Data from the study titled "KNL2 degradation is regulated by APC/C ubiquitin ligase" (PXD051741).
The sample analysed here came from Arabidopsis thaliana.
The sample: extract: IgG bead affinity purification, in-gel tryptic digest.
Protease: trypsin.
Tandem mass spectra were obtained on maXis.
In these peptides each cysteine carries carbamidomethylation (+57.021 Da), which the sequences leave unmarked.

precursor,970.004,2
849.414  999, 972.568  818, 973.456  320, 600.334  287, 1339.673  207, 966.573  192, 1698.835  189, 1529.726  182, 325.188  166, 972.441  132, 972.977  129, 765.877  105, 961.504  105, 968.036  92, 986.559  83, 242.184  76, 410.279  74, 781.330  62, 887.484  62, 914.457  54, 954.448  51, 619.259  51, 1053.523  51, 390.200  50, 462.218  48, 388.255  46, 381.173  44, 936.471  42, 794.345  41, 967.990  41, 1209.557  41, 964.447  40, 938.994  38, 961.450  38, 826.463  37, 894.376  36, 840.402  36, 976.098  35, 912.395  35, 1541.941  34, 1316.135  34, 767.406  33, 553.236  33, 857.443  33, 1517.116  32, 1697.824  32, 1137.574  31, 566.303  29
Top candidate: IKPAPDSEDVSSLPLNEK
Conf.: 0.90
Modified residues: none
Chemical formula: C84H139N21O31
Calculated monoisotopic mass: 1937.9946 Da
Matched intensity: 44%
Precursor neutral mass: 1937.993 Da
Peak assignments:
849.414  999 "y(16)^2+", 972.568  818 "unknown", 973.456  320 "unknown", 600.334  287 "y(5)", 1339.673  207 "b(13)", 966.573  192 "unknown", 1698.835  189 "unknown", 1529.726  182 "y(14)", 325.188  166 "int(PLN)", 972.441  132 "unknown", 972.977  129 "unknown", 765.877  105 "unknown", 961.504  105 "p-NH3^2+", 968.036  92 "unknown", 986.559  83 "y(9)", 242.184  76 "b(2)", 410.279  74 "b(4)", 781.330  62 "unknown", 887.484  62 "y(8)", 914.457  54 "unknown", 954.448  51 "unknown", 619.259  51 "unknown", 1053.523  51 "unknown", 390.200  50 "y(3)", 462.218  48 "unknown", 388.255  46 "unknown", 381.173  44 "unknown", 936.471  42 "unknown", 794.345  41 "unknown", 967.990  41 "unknown", 1209.557  41 "b(12)-NH3", 964.447  40 "unknown", 938.994  38 "unknown", 961.450  38 "unknown", 826.463  37 "unknown", 894.376  36 "unknown", 840.402  36 "y(16)-H2O^2+", 976.098  35 "unknown", 912.395  35 "unknown", 1541.941  34 "unknown", 1316.135  34 "unknown", 767.406  33 "unknown", 553.236  33 "unknown", 857.443  33 "unknown", 1517.116  32 "unknown", 1697.824  32 "y(16)", 1137.574  31 "unknown", 566.303  29 "unknown"